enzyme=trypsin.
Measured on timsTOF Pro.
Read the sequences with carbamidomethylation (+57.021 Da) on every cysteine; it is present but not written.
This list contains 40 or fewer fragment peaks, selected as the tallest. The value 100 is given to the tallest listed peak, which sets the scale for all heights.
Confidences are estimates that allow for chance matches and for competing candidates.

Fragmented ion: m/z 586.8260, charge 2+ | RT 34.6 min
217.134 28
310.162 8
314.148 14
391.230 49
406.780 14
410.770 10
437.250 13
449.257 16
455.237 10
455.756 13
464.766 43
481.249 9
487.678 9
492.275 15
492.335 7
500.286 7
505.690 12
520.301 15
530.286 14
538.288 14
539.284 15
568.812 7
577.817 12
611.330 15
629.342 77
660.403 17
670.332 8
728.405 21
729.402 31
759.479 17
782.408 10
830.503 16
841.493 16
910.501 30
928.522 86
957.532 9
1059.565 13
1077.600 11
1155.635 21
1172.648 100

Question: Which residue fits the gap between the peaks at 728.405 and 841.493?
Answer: The spacing comes out at 113.088. That corresponds to leucine or isoleucine (L/I), residue mass 113.084.

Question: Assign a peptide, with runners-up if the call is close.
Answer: LMSLVHTPFK
Confidence: confident

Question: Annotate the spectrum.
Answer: 217.134 is a2, 314.148 is b3-H2O, 391.230 is y3, 437.250 is internal SLVH, 455.756 is y8-H2O++, 464.766 is y8++, 492.275 is y4, 530.286 is y9++, 577.817 is precursor-H2O++, 611.330 is y5-H2O, 629.342 is y5, 728.405 is y6, 782.408 is b7, 841.493 is y7, 910.501 is y8-H2O, 928.522 is y8, 1059.565 is y9, 1172.648 is precursor

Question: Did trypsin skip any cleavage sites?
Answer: Zero missed sites.

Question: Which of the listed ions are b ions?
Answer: b7.

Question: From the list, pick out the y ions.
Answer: y3, y4, y5, y6, y7, y8 and y9.